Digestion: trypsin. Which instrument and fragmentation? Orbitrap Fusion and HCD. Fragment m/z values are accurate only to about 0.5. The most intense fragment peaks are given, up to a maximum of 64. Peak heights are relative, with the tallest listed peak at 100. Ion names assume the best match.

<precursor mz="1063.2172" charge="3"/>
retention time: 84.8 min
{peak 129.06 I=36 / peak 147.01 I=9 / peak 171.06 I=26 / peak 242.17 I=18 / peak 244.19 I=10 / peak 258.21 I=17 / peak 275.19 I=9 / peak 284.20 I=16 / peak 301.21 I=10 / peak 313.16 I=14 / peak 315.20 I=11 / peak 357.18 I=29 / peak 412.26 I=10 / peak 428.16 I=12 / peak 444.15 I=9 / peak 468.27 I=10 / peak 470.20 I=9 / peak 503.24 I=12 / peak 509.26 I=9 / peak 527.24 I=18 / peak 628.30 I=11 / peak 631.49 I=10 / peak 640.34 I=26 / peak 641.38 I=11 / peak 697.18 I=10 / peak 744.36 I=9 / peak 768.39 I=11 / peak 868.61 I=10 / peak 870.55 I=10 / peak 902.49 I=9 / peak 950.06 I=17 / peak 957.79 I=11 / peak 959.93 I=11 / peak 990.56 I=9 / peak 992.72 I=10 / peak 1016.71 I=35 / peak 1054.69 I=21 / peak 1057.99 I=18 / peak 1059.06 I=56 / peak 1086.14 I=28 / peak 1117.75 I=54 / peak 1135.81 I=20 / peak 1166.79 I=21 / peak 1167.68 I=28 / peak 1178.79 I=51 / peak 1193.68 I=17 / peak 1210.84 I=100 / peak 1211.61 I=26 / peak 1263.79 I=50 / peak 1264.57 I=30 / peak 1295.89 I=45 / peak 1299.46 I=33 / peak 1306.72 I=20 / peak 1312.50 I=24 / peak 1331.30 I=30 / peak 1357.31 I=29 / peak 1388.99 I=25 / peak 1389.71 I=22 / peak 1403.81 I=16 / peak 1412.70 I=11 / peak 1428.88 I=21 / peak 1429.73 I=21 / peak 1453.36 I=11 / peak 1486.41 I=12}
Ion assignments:
- 1210.84: y22^2+
- 1117.75: y20^2+
- 1295.89: y24^2+
- 129.06: y1-18
- 1016.71: y18^2+
- 1331.30: y25^2+
- 357.18: y3-17
- 171.06: b2
- 1388.99: y26^2+
- 527.24: b5
- 258.21: y2-17
- 284.20: b3
- 503.24: y4-18
- 768.39: b8
- 959.93: y17^2+
- 412.26: b4
- 147.01: y1
- 509.26: b5-18
- 902.49: y16^2+
- 275.19: y2
Proposed peptide: VALQDAGLSVSDIDDVILVGGQTRM[Oxidation]PM[Oxidation]VQK (high)
Precursor mass error: +1.0 ppm | Backbone bonds with an ion: 12 of 29 | Precursor neutral mass: 3186.630 Da